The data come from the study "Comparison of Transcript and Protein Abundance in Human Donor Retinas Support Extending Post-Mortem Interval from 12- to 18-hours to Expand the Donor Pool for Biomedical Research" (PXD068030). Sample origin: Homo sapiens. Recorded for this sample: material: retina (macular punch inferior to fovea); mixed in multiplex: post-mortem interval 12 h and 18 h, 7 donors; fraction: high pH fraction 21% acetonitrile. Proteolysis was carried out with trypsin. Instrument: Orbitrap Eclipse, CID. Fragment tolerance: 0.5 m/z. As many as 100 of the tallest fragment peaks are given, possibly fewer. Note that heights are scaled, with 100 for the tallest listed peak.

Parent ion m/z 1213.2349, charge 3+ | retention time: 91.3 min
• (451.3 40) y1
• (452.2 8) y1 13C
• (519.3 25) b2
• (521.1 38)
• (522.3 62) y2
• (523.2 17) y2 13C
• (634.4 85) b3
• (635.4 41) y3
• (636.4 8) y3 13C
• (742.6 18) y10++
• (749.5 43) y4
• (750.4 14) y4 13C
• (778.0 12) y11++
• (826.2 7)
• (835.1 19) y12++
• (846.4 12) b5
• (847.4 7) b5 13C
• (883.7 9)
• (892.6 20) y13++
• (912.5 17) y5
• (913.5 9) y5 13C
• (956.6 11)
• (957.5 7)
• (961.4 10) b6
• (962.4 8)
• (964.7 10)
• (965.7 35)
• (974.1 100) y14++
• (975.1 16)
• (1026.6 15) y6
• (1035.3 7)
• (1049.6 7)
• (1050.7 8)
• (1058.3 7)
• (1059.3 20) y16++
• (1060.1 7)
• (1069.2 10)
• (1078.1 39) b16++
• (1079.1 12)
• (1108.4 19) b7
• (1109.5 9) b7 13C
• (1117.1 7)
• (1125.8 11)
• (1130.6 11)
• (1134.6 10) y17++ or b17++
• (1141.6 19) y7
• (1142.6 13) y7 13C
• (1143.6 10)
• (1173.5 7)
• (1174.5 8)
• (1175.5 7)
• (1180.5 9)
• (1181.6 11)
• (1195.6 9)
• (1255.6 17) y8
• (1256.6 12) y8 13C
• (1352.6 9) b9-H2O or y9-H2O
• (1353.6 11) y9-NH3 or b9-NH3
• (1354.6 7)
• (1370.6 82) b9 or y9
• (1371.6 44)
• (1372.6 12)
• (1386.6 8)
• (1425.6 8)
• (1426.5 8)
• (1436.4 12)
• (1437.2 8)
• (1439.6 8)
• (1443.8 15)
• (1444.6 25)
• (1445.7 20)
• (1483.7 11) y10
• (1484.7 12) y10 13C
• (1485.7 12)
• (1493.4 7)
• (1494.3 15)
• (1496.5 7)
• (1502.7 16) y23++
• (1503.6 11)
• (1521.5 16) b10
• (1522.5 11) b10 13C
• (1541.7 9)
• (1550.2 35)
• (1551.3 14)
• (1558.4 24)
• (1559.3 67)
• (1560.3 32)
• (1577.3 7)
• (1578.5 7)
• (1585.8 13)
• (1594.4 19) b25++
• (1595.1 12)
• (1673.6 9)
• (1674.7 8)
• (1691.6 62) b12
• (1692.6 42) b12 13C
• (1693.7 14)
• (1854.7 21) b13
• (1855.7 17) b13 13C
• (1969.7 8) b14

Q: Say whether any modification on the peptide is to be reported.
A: Yes, the peptide bears a TMTpro tag on the N-terminus, oxidation on M7, trioxidation on C10 and a TMTpro tag on K26.

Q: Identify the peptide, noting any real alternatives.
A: (tmtpro)-TLDPDDM(ox)VYC(triox)GIYDNALDNDNYNLAK(tmtpro)
Assignment confidence: high, 85%
Other contenders: other (very low, 15%)

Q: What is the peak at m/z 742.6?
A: It is y10++ at m/z 742.6: the last 10 residues (LDNDNYNLAK), charge 2+.

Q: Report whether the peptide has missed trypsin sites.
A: Missed sites: 0.

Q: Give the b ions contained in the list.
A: b2, b3, b5, b6, b7, b10, b12, b13, b14, b16 and b25.